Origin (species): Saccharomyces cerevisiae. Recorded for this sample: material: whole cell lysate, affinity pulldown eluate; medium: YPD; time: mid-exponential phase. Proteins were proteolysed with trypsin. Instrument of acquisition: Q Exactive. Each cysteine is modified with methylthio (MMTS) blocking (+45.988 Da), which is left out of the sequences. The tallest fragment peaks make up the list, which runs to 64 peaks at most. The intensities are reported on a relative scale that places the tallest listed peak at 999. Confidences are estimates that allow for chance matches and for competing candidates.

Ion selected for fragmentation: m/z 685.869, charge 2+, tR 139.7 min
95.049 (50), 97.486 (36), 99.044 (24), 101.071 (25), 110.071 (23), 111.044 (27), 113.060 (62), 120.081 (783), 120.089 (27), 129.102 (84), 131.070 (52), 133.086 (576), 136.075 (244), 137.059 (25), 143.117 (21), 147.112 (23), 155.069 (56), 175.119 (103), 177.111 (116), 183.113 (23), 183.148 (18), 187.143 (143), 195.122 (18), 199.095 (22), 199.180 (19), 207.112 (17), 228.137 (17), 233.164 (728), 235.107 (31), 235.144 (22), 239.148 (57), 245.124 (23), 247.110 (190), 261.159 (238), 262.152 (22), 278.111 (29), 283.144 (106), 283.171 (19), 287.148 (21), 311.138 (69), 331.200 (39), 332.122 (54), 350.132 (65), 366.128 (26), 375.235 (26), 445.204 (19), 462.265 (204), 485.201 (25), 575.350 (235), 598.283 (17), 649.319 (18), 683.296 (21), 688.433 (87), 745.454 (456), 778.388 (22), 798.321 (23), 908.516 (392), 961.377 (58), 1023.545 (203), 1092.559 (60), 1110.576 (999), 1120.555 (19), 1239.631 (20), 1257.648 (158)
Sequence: IFSDYGLLSLSR - almost certain
Modifications: none
Molecular formula: C63H99N15O19
Monoisotopic mass: 1369.7242 Da
Cleavages seen: 11 of 11
From protein: Mannosyl-oligosaccharide glucosidase (CWH41, P53008)
Species: Saccharomyces cerevisiae
Observed mass: 1369.723 Da
Residues whose order the peaks leave open: none
Explained peaks: {"imm(F)": 120.081, "imm(Y)": 136.075, "y(1)": 175.119, "FS-CO internal": 207.112, "a(2)": 233.164, "FS internal": 235.107, "y(2)-NH3": 245.124, "b(2)": 261.159, "y(2)": 262.152, "FSD-H2O internal": 332.122, "FSD internal": 350.132, "SDY internal": 366.128, "y(3)": 375.235, "b(4)-H2O": 445.204, "y(4)": 462.265, "y(5)": 575.350, "b(6)": 683.296, "y(6)": 688.433, "y(7)": 745.454, "y(8)": 908.516, "y(9)": 1023.545, "y(10)-H2O": 1092.559, "y(10)": 1110.576, "y(11)-H2O": 1239.631, "y(11)": 1257.648}